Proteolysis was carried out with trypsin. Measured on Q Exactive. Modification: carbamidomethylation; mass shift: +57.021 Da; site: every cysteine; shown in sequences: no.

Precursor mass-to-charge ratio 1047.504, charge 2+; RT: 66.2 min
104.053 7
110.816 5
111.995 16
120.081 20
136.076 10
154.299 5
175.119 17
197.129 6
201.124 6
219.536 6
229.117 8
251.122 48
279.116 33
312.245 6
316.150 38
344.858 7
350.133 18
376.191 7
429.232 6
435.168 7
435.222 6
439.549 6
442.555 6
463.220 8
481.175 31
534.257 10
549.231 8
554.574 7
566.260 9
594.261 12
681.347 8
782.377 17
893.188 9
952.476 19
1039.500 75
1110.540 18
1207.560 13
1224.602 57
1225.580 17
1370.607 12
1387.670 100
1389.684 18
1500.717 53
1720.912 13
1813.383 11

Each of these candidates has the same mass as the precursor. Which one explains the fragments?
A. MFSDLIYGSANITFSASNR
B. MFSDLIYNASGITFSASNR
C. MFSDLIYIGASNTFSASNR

Answer: B

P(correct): 99%
Explained peaks:
* 175.119 = y1
* 376.191 = y3
* 534.257 = y5
* 782.377 = y7
* 952.476 = y9
* 1039.500 = y10
* 1110.540 = y11
* 1224.602 = y12
* 1387.670 = y13
* 1500.717 = y14
* 279.116 = b2
* 481.175 = b4
* 594.261 = b5
* 1207.560 = y12-NH3
* 1370.607 = y13-NH3
* 251.122 = a2
* 566.260 = a5
* 201.124 = internal DL-CO
* 229.117 = internal DL
* 316.150 = internal SDL
* 350.133 = internal FSD
* 429.232 = internal SDLI
* 463.220 = internal FSDL
* 104.053 = M immonium
* 120.081 = F immonium
* 136.076 = Y immonium